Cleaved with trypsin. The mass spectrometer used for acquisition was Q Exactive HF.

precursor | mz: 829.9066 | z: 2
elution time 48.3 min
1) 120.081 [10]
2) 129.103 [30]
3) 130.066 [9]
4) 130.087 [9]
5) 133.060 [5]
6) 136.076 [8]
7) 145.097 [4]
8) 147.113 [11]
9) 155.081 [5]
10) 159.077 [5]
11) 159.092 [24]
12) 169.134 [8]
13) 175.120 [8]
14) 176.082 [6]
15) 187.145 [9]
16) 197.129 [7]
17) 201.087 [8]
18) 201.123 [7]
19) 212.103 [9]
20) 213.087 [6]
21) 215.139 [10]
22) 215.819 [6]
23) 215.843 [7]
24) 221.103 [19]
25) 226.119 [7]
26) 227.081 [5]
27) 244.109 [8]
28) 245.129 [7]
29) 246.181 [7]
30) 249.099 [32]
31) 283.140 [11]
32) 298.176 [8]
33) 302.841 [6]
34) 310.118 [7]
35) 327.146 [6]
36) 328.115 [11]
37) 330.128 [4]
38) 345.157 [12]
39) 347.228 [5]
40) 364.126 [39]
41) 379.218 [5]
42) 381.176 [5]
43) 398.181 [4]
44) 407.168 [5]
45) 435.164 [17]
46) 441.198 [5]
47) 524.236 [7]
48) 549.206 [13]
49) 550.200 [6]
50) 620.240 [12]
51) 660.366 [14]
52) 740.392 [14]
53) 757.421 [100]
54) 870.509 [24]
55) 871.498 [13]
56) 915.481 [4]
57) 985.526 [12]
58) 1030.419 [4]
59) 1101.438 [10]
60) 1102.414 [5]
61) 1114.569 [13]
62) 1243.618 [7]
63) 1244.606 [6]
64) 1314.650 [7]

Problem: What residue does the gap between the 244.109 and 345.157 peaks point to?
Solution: The gap is 101.048, which matches threonine (T), residue mass 101.048.

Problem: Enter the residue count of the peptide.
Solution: It contains 15 residues.

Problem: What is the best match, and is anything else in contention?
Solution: WGTAEEDLPPSLSTR [very high]

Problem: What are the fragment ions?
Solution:
175.120 y1+
660.366 y6+
757.421 y7+
379.218 y7++
870.509 y8+
985.526 y9+
1114.569 y10+
1243.618 y11+
1314.650 y12+
244.109 b2+
345.157 b3+
740.392 y7-NH3+
327.146 b3-H2O+
398.181 b4-H2O+
298.176 internal PSL
330.128 internal AEE
159.092 immonium W

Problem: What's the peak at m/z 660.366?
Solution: It is y6+ at m/z 660.366: the last 6 residues (PSLSTR), charge 1+.

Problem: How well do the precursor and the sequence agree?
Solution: Computed m/z 829.9047, giving +2.3 ppm error.

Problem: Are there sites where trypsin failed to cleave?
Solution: None.

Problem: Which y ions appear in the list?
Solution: y1, y6, y7, y8, y9, y10, y11 and y12.